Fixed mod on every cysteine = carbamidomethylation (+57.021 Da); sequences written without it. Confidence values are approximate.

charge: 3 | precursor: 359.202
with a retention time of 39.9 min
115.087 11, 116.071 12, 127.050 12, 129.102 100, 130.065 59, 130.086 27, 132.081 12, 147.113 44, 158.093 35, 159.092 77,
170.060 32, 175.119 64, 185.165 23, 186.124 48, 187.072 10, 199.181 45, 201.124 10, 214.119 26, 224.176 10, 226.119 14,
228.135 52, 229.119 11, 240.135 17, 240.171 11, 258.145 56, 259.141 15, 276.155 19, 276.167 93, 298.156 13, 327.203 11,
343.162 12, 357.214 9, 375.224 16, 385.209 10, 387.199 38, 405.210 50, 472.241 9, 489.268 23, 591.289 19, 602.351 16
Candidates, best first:
* KKIDWETR | 0.99
PTMs: none; Elemental formula: C48H78N14O14; Calculated monoisotopic mass: 1074.5822 Da; Matched intensity: 45%; Backbone bonds with an ion: 5 of 7; Taxon: Fusobacterium nucleatum; Neutral mass: 1074.584 Da
Fragment assignments: b(2)++ at 129.10 | y(1)-NH3 at 158.09 | Imm-W at 159.09 | y(1) at 175.12 | int(ID-CO) at 201.12 | int(ID) at 229.12 | b(2)-NH3 at 240.17 | y(2)-NH3 at 259.14 | y(2) at 276.17 | int(KID) at 357.21 | y(3)-H2O at 387.20 | y(3) at 405.21 | y(4) at 591.29

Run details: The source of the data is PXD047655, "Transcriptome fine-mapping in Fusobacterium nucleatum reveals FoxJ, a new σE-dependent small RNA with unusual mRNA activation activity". The sample under study is from Fusobacterium nucleatum subsp. nucleatum ATCC 23726. Recorded for this sample: strain: ATCC 23726; material: cells; genome: NZ_CP028109.1. Digestion of the proteins employed trypsin. How were the spectra acquired? On Orbitrap Fusion, using HCD.